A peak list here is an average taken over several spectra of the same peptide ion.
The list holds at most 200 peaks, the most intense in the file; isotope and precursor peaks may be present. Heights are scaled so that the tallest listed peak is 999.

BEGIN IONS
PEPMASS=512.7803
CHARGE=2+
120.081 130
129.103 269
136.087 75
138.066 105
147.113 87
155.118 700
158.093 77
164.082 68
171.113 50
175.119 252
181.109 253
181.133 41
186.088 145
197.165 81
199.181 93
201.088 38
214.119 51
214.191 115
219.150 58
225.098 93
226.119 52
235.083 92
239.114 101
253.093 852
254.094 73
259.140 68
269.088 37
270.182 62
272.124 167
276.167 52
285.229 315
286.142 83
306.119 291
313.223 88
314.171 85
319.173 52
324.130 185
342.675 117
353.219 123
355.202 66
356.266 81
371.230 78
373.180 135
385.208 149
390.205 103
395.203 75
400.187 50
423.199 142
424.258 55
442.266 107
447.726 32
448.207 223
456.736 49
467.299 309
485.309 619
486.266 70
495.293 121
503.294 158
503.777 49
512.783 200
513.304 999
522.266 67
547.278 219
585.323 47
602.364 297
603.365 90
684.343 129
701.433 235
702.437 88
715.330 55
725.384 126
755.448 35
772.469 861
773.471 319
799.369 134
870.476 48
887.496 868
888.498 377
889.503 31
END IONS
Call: HDAVVINTR
Estimated confidence: very high
Mods: none | Molecular formula: C43H73N15O14 | Monoisotopic mass: 1023.5461 Da | Bond coverage: 7 of 8 | Stretches of unproven order: I6-N7
Fragment matches: y1 (175.12); y2 (276.17); y4 (503.29); y5 (602.36); y6 (701.43); y7 (772.47); y8 (887.50); b2 (253.09); b3 (324.13); b4 (423.20); b5 (522.27); y1-NH3 (158.09); y2-NH3 (259.14); y3-NH3 (373.18); y4-NH3 (486.27); y7-NH3 (755.45); y8-NH3 (870.48); b2-H2O (235.08); b3-H2O (306.12); a2 (225.10); a4 (395.20); precursor-H2O++ (503.78); precursor++ (512.78); int AV (171.11); int AVV (270.18); int DAV (286.14); int DAVV (385.21); b2 isotope (254.09); y5 isotope (603.37); y6 isotope (702.44); y7 isotope (773.47); y8 isotope (888.50); y8 2nd isotope (889.50)

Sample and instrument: Sample species: Escherichia coli. Spectra were acquired by HCD fragmentation.